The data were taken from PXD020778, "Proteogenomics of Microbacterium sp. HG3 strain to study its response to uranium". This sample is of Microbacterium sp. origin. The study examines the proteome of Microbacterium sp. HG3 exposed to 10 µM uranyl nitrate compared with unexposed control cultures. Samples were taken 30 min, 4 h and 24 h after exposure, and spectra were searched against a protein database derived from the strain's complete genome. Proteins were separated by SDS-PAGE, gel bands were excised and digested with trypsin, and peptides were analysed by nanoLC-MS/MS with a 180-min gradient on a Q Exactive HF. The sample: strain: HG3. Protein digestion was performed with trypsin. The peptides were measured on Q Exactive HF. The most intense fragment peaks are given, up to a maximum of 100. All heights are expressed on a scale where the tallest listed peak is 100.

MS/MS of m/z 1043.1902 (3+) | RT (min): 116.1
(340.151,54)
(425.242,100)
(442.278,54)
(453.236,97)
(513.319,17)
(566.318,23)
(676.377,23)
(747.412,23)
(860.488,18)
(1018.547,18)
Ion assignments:
y4	442.278
y5	513.319
y6	676.377
y7	747.412
y8	860.488
b3	340.151
b4	453.236
b5	566.318
a4	425.242
Best hit: (pyro)-QEVILSGPGESLTFTHDTVDSALAYAPGIR
Estimated probability: 90%
Lower-ranked matches: none
Modifications: cyclisation to pyroglutamate on the N-terminus | Monoisotopic mass: 3126.5510 Da | Precursor error: -0.7 ppm | Explained intensity: 96% | Bonds covered: 8 of 29 | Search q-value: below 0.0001 | Residues the ladder does not order: Q1-V3, S6-A22, P27-R30